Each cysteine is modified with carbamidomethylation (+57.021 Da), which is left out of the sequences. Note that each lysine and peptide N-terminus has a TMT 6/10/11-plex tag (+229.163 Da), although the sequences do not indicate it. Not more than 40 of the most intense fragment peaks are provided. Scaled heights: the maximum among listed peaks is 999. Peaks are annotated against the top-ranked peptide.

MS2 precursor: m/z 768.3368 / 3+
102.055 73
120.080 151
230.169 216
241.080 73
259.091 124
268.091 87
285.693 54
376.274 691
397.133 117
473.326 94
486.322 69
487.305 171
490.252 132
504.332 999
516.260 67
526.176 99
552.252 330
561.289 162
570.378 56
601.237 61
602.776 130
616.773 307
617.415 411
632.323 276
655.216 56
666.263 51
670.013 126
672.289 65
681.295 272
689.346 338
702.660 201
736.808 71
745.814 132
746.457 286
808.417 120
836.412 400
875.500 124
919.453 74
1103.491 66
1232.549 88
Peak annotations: 376.274 (y1+), 504.332 (y2+), 617.415 (y3+), 746.457 (y4+), 875.500 (y5+), 490.252 (b2+), 561.289 (b3+), 632.323 (b4+), 689.346 (b5+), 836.412 (b6+), 486.322 (y2-H2O+), 487.305 (y2-NH3+), 919.453 (b7-H3PO4+), 808.417 (a6+), 241.080 (int. EE-H2O), 259.091 (int. EE), 102.055 (imm(E)), 120.080 (imm(F)), 230.169 (intact tag)
Peptide call: MEAAGFT[+79.9663]S[+79.9663]DEEEIQK
Chance of being right: 0.99
Not ruled out: none in contention
Chemical formula: C86[13C]8H151N19[15N]2O39P2S; Monoisotopic mass: 2301.9883 Da; Explained intensity: 66%; Cleavages seen: 10 of 14; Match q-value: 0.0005; Precursor neutral mass: 2301.989 Da

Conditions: Origin (species): Danio rerio. Sample conditions: material: liver; extract: IMAC phosphopeptide enrichment; tmt mix: wild type and elovl6 knockout livers. The sample was digested using trypsin. The measurements used Q Exactive Plus as the mass spectrometer and HCD for fragmentation.